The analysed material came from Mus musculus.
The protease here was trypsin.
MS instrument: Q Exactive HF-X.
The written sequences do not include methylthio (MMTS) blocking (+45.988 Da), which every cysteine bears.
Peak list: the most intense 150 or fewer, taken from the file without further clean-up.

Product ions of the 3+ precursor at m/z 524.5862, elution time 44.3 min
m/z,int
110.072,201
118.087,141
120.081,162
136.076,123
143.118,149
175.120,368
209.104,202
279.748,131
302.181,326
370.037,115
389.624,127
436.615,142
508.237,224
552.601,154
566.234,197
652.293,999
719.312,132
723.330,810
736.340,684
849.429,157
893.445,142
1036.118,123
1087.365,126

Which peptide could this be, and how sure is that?
AHNQDLGLAGSCLAR (high, 99%)

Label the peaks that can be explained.
  175.120 y1 +R
  508.237 y4 +CLA
  652.293 y6 +GS
  723.330 y7 +A
  893.445 y9 +GL
  209.104 b2 +AH
  566.234 b5 +NQD
  736.340 b7 +LG
  849.429 b8 +L
  719.312 b7-NH3
  110.072 imm. H

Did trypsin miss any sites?
It has none.

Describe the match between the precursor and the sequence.
Calculated m/z 524.5854 implies an error of +1.5 ppm.